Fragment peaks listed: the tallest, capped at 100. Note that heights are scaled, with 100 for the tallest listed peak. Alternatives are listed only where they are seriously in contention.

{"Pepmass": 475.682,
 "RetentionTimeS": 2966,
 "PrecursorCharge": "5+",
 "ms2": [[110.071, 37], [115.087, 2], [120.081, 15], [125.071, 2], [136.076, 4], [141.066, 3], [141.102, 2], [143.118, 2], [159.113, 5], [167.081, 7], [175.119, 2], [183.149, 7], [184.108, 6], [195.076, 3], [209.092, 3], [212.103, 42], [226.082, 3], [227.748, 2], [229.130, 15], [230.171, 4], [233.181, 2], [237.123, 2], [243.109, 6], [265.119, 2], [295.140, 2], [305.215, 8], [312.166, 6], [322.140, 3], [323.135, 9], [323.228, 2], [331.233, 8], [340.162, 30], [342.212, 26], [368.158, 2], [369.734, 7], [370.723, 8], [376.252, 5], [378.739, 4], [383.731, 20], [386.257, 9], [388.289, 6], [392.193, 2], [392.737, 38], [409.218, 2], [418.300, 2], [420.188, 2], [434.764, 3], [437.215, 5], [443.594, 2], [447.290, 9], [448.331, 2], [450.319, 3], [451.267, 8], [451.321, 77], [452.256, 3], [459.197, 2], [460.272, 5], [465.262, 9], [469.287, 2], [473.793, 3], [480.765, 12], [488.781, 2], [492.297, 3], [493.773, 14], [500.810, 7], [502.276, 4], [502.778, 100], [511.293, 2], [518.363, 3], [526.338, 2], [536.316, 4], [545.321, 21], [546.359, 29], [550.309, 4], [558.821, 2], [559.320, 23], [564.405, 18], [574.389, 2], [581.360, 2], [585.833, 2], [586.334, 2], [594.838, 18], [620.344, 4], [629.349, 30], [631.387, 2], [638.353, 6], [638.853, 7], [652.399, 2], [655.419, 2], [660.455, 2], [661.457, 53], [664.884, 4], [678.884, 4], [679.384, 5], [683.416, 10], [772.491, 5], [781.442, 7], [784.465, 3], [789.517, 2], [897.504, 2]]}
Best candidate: [+304.2071]-AAVHTYGIASVPNQPLK[+304.2071]
Est. probability: 99%
PTMs: a TMTpro tag on the N-terminus and a TMTpro tag on K17
Intensity explained: 73%
Bonds covered: 14 of 16
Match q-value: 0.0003
Organism: Homo sapiens
Precursor neutral mass: 2373.374 Da
Residues whose order the peaks leave open: Y6-G7, P12-N13
Annotation:
  451.321 y1
  564.405 y2
  661.457 y3
  331.233 y3^2
  789.517 y4
  500.810 y6^2
  376.252 b1
  447.290 b2
  546.359 b3
  683.416 b4
  342.212 b4^2
  784.465 b5
  392.737 b5^2
  502.778 b7^2
  559.320 b8^2
  594.838 b9^2
  638.353 b10^2
  772.491 y4-NH3
  492.297 y6-NH3^2
  383.731 b5-H2O^2
  465.262 b6-H2O^2
  493.773 b7-H2O^2
  585.833 b9-H2O^2
  629.349 b10-H2O^2
  678.884 b11-H2O^2
  518.363 a3
  655.419 a4
  184.108 int PN-CO
  212.103 int PN
  237.123 int TY-CO
  243.109 int NQ
  265.119 int TY
  322.140 int TYG
  340.162 int PNQ
  409.218 int AVHT
  437.215 int PNQP
  459.197 int HTYG
  110.071 imm. H
  136.076 imm. Y
  305.215 cleaved tag
  586.334 b9-H2O^2+i
  638.853 b10^2+i
  679.384 b11-H2O^2+i

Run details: Species sampled: Homo sapiens. Sample conditions: material: cells. Digestion was done with trypsin. Fragmentation = HCD.